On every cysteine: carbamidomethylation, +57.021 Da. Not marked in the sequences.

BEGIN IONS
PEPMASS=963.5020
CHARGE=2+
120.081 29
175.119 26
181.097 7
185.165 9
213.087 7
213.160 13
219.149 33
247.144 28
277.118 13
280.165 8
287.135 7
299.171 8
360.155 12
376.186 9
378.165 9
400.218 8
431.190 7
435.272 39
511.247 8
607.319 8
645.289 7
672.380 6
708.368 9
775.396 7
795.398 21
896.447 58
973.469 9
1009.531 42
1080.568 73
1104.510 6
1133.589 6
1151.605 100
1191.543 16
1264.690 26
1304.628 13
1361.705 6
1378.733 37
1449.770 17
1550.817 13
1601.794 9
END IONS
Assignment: VFETANLAAITSTGDFLR
Certainty: almost certain, 99%
Alternative assignments: none close
Modifications: none
Molecular formula: C86H136N22O28
Share of listed intensity explained: 85%
Backbone bonds with an ion: 14 of 17
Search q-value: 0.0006
Neutral mass: 1924.989 Da
Assigned peaks:
  120.081 imm F
  175.119 y1
  219.149 a2
  247.144 b2
  277.118 int. FE
  287.135 int. TAN
  299.171 int. ANL
  360.155 int. FET-18
  376.186 b3
  378.165 int. FET
  400.218 int. TANL
  435.272 y3
  607.319 y5
  645.289 b6-17
  708.368 y6
  775.396 b7
  795.398 y7
  896.447 y8
  1009.531 y9
  1080.568 y10
  1133.589 y11-18
  1151.605 y11
  1264.690 y12
  1361.705 y13-17
  1378.733 y13
  1449.770 y14
  1550.817 y15

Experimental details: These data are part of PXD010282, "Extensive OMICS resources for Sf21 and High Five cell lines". The study covers Spodoptera frugiperda and Trichoplusia ni. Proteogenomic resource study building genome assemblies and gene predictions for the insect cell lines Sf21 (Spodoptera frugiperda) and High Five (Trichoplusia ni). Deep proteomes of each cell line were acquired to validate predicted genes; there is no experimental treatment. Sample details: strain: Sf21; material: cells; extract: tryptic peptides, high pH reversed-phase prefractionated; method: MaxQuant Andromeda peak list, HCD FTMS. The proteins had been digested by trypsin. The peak lists were processed by MaxQuant, which moves fragments of known charge to their 1+ m/z.